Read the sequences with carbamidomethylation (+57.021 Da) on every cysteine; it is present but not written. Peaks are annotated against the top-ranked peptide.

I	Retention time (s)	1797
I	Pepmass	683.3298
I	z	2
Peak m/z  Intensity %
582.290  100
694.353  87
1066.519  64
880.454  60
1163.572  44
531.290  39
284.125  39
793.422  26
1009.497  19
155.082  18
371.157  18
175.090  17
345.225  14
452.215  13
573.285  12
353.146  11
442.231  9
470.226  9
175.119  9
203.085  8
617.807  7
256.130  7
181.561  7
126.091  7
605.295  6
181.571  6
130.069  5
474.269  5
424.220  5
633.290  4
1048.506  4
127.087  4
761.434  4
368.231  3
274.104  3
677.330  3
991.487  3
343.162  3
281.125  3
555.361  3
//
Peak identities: {"175.119": "y1 +R", "345.225": "y2 +K(ac)", "474.269": "y3 +E", "531.290": "y4 +G", "694.353": "y5 +Y", "793.422": "y6 +V", "880.454": "y7 +S", "1009.497": "y8 +E", "1066.519": "y9 +G", "1163.572": "y10 +P", "582.290": "y10++", "617.807": "y11++ +A", "203.085": "b2 +MA", "677.330": "y5-NH3", "991.487": "y8-H2O", "1048.506": "y9-H2O", "573.285": "y10-H2O++", "175.090": "a2", "127.087": "internal-PG-CO", "155.082": "internal-PG", "274.104": "internal-GES", "284.125": "internal-PGE", "371.157": "internal-PGES", "470.226": "internal-PGESV", "633.290": "internal-PGESVY", "126.091": "imm K(ac)-NH3"}
What it could be:
1. MAPGESVYGEK(ac)R | 99%
Modified residues: acetylation on K11 | Molecular formula: C58H92N16O20S | Calculated mass: 1364.6395 Da | Share of listed intensity explained: 88% | Bonds covered: 11 of 11 | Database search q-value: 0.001 | Measured neutral mass: 1364.645 Da | Order not fixed by the main ion series: none

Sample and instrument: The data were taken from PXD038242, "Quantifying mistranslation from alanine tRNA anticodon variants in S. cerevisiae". This one is from Saccharomyces cerevisiae. Sample details: material: cells; medium: medium lacking leucine and uracil. Digestion: trypsin. Acquired on Orbitrap Eclipse with HCD.